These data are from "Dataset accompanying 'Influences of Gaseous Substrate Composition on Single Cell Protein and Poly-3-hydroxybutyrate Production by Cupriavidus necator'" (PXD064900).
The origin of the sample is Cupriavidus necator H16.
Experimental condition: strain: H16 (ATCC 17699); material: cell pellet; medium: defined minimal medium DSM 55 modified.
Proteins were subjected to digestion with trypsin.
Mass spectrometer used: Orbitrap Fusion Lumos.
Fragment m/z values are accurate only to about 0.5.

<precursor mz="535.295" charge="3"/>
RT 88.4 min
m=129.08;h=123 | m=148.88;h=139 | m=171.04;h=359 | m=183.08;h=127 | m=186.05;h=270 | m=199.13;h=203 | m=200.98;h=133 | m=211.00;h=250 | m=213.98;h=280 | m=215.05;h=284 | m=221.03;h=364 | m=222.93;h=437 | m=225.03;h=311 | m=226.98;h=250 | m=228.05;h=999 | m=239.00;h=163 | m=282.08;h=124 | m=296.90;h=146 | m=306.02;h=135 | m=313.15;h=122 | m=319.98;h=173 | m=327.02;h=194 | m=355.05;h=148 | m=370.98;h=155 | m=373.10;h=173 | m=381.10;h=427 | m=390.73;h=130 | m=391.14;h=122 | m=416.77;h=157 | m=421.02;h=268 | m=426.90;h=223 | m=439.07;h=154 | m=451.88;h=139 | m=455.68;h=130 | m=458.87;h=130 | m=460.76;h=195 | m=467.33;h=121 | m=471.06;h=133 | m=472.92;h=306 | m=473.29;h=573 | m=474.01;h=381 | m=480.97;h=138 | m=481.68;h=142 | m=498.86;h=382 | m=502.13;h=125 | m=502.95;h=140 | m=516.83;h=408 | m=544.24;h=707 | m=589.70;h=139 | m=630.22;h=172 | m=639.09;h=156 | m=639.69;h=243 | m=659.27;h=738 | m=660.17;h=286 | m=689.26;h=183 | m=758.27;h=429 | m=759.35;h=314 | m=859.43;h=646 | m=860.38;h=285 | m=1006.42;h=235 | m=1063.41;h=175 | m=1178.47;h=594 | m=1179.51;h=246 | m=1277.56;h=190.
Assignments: b2 (228.05), y6 (659.27), y5 (544.24), y8 (859.43), y11 (1178.47), y7 (758.27), b9++ (472.92), y6 isotope (660.17), y8 isotope (860.38), b2-NH3 (211.00), y11 isotope (1179.51), y12++ (639.69), y9 (1006.42), b3 (327.02), y12 (1277.56), y13++ (689.26), y10 (1063.41), b7++ (373.10), y12-H2O++ (630.22), y11++ (589.70), y1-H2O (129.08)
Proposed peptide: INVVDGFTVDAPKTK
Certainty: secure
Modified residues: none
Formula: C72H118N18O23
Theoretical neutral mass: 1602.8617 Da
Share of listed intensity explained: 44%
Backbone bonds with an ion: 9 of 14
Protein match: Large ribosomal subunit protein uL4 (rplD, Q0K620)
Observed mass: 1602.863 Da
Order not shown by the fragments: I1-N2, A11-K15